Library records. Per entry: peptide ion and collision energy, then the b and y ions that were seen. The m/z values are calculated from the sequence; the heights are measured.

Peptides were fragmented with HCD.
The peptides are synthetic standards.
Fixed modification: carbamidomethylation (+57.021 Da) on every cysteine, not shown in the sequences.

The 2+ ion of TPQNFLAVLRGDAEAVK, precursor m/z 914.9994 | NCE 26
moz=147.113 intensity=250 ion=y1
moz=317.218 intensity=250 ion=y3
moz=517.298 intensity=500 ion=y5
moz=792.412 intensity=999 ion=b15++
moz=815.949 intensity=500 ion=y15++
moz=841.947 intensity=749 ion=b16++
moz=864.476 intensity=500 ion=y16++
moz=1128.637 intensity=250 ion=y11
moz=1312.701 intensity=500 ion=b12

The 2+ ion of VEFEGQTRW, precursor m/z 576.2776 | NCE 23
moz=205.097 intensity=90 ion=y1
moz=229.118 intensity=739 ion=b2
moz=361.198 intensity=50 ion=y2
moz=376.187 intensity=130 ion=b3
moz=462.222 intensity=480 ion=y7++
moz=474.233 intensity=60 ion=b8++
moz=505.229 intensity=90 ion=b4
moz=526.743 intensity=60 ion=y8++
moz=562.251 intensity=20 ion=b5
moz=590.305 intensity=60 ion=y4
moz=647.326 intensity=460 ion=y5
moz=690.309 intensity=20 ion=b6
moz=776.369 intensity=320 ion=y6
moz=791.357 intensity=10 ion=b7
moz=923.437 intensity=999 ion=y7
moz=947.458 intensity=100 ion=b8
moz=1052.480 intensity=110 ion=y8

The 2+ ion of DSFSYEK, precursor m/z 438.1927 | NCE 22
moz=147.113 intensity=70 ion=y1
moz=203.066 intensity=340 ion=b2
moz=276.155 intensity=60 ion=y2
moz=337.163 intensity=140 ion=y5++
moz=350.135 intensity=20 ion=b3
moz=380.679 intensity=50 ion=y6++
moz=437.167 intensity=20 ion=b4
moz=439.219 intensity=130 ion=y3
moz=526.251 intensity=739 ion=y4
moz=673.319 intensity=999 ion=y5
moz=760.351 intensity=70 ion=y6

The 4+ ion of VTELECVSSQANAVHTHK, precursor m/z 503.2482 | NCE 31
moz=147.113 intensity=130 ion=y1
moz=201.123 intensity=220 ion=b2
moz=284.172 intensity=130 ion=y2
moz=330.166 intensity=170 ion=b3
moz=385.219 intensity=140 ion=y3
moz=403.717 intensity=80 ion=y7++
moz=439.236 intensity=250 ion=y8++
moz=443.250 intensity=200 ion=b4
moz=503.265 intensity=559 ion=y9++
moz=522.278 intensity=320 ion=y4
moz=546.781 intensity=330 ion=y10++
moz=572.293 intensity=240 ion=b5
moz=590.297 intensity=999 ion=y11++
moz=621.347 intensity=210 ion=y5
moz=639.831 intensity=180 ion=y12++
moz=692.384 intensity=150 ion=y6
moz=719.846 intensity=80 ion=y13++
moz=732.323 intensity=210 ion=b6
moz=784.368 intensity=30 ion=y14++
moz=806.427 intensity=270 ion=y7
moz=813.383 intensity=40 ion=b15++
moz=877.464 intensity=350 ion=y8

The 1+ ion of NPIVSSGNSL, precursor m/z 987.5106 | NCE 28
moz=212.103 intensity=240 ion=b2
moz=325.187 intensity=999 ion=b3
moz=424.255 intensity=689 ion=b4
moz=511.287 intensity=230 ion=b5
moz=564.262 intensity=200 ion=y6
moz=598.320 intensity=70 ion=b6
moz=655.341 intensity=70 ion=b7
moz=663.331 intensity=200 ion=y7
moz=769.384 intensity=80 ion=b8
moz=856.416 intensity=270 ion=b9
moz=873.468 intensity=200 ion=y9

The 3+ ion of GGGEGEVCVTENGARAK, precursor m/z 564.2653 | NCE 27
moz=115.050 intensity=50 ion=b2
moz=172.072 intensity=50 ion=b3
moz=301.114 intensity=60 ion=b4
moz=423.725 intensity=30 ion=y8++
moz=473.259 intensity=30 ion=y9++
moz=502.310 intensity=20 ion=y5
moz=553.275 intensity=200 ion=y10++
moz=602.809 intensity=250 ion=y11++
moz=616.353 intensity=40 ion=y6
moz=667.330 intensity=110 ion=y12++
moz=695.841 intensity=999 ion=y13++
moz=745.395 intensity=30 ion=y7
moz=760.362 intensity=120 ion=y14++
moz=788.873 intensity=190 ion=y15++
moz=846.443 intensity=70 ion=y8
moz=945.511 intensity=20 ion=y9
moz=1105.542 intensity=20 ion=y10

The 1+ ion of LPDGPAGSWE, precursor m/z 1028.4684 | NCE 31
moz=211.144 intensity=90 ion=b2
moz=326.171 intensity=60 ion=b3
moz=334.140 intensity=130 ion=y2
moz=383.193 intensity=180 ion=b4
moz=421.172 intensity=50 ion=y3
moz=478.193 intensity=60 ion=y4
moz=480.245 intensity=100 ion=b5
moz=551.282 intensity=460 ion=b6
moz=608.304 intensity=270 ion=b7
moz=646.283 intensity=669 ion=y6
moz=695.336 intensity=370 ion=b8
moz=703.305 intensity=599 ion=y7
moz=818.332 intensity=70 ion=y8
moz=881.415 intensity=180 ion=b9
moz=915.384 intensity=999 ion=y9

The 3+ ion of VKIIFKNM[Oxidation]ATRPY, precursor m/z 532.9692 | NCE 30
moz=228.171 intensity=280 ion=b2
moz=279.134 intensity=110 ion=y2
moz=341.255 intensity=110 ion=b3
moz=434.703 intensity=20 ion=y7++
moz=435.235 intensity=40 ion=y3
moz=454.339 intensity=10 ion=b4
moz=498.750 intensity=160 ion=y8++
moz=536.283 intensity=60 ion=y4
moz=572.284 intensity=450 ion=y9++
moz=607.320 intensity=80 ion=y5
moz=628.826 intensity=519 ion=y10++
moz=685.368 intensity=999 ion=y11++
moz=749.416 intensity=90 ion=y12++
moz=754.355 intensity=30 ion=y6
moz=868.398 intensity=130 ion=y7
moz=996.493 intensity=50 ion=y8
moz=1143.562 intensity=60 ion=y9

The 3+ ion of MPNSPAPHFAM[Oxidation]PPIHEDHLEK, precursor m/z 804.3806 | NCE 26
moz=430.175 intensity=500 ion=b4
moz=526.298 intensity=333 ion=y4
moz=599.263 intensity=500 ion=b11++
moz=607.812 intensity=666 ion=y10++
moz=907.427 intensity=666 ion=y7
moz=943.422 intensity=333 ion=b17++
moz=991.483 intensity=999 ion=y17++
moz=1034.999 intensity=333 ion=y18++
moz=1092.021 intensity=333 ion=y19++
moz=1197.518 intensity=166 ion=b11
moz=1214.616 intensity=333 ion=y10

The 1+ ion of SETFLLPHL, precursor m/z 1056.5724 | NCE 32
moz=217.082 intensity=30 ion=b2
moz=269.161 intensity=340 ion=y2
moz=318.130 intensity=110 ion=b3
moz=366.214 intensity=999 ion=y3
moz=465.198 intensity=130 ion=b4
moz=479.298 intensity=80 ion=y4
moz=578.282 intensity=110 ion=b5
moz=592.382 intensity=20 ion=y5
moz=691.366 intensity=20 ion=b6
moz=788.419 intensity=10 ion=b7
moz=925.478 intensity=30 ion=b8

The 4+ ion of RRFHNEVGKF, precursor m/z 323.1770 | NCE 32
moz=157.108 intensity=130 ion=b2++
moz=166.086 intensity=180 ion=y1
moz=199.784 intensity=80 ion=b4+++
moz=230.643 intensity=60 ion=b3++
moz=237.798 intensity=220 ion=b5+++
moz=280.812 intensity=80 ion=b6+++
moz=294.181 intensity=170 ion=y2
moz=299.172 intensity=999 ion=b4++
moz=313.210 intensity=50 ion=b2
moz=347.182 intensity=20 ion=y6++
moz=351.203 intensity=470 ion=y3
moz=356.194 intensity=979 ion=b5++
moz=420.715 intensity=739 ion=b6++
moz=450.271 intensity=70 ion=y4
moz=460.278 intensity=190 ion=b3
moz=470.249 intensity=40 ion=b7++
moz=498.760 intensity=80 ion=b8++
moz=597.337 intensity=20 ion=b4
moz=711.380 intensity=10 ion=b5

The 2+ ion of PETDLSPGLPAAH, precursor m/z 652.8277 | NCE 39
moz=156.077 intensity=999 ion=y1
moz=227.103 intensity=400 ion=b2
moz=298.151 intensity=100 ion=y3
moz=328.150 intensity=150 ion=b3
moz=331.685 intensity=10 ion=y7++
moz=395.204 intensity=929 ion=y4
moz=443.177 intensity=340 ion=b4
moz=508.288 intensity=80 ion=y5
moz=556.261 intensity=30 ion=b5
moz=565.309 intensity=40 ion=y6
moz=643.293 intensity=30 ion=b6
moz=662.362 intensity=190 ion=y7
moz=749.394 intensity=50 ion=y8
moz=797.368 intensity=20 ion=b8
moz=862.478 intensity=10 ion=y9
moz=1078.542 intensity=10 ion=b11

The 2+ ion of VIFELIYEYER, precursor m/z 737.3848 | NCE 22
moz=175.119 intensity=70 ion=y1
moz=213.160 intensity=490 ion=b2
moz=304.162 intensity=80 ion=y2
moz=360.228 intensity=130 ion=b3
moz=467.225 intensity=180 ion=y3
moz=489.271 intensity=310 ion=b4
moz=596.267 intensity=270 ion=y4
moz=602.355 intensity=460 ion=b5
moz=631.309 intensity=370 ion=y9++
moz=687.851 intensity=20 ion=y10++
moz=715.439 intensity=310 ion=b6
moz=759.331 intensity=999 ion=y5
moz=872.415 intensity=699 ion=y6
moz=878.502 intensity=70 ion=b7
moz=985.499 intensity=390 ion=y7
moz=1007.545 intensity=50 ion=b8
moz=1114.542 intensity=240 ion=y8
moz=1170.608 intensity=20 ion=b9
moz=1261.610 intensity=719 ion=y9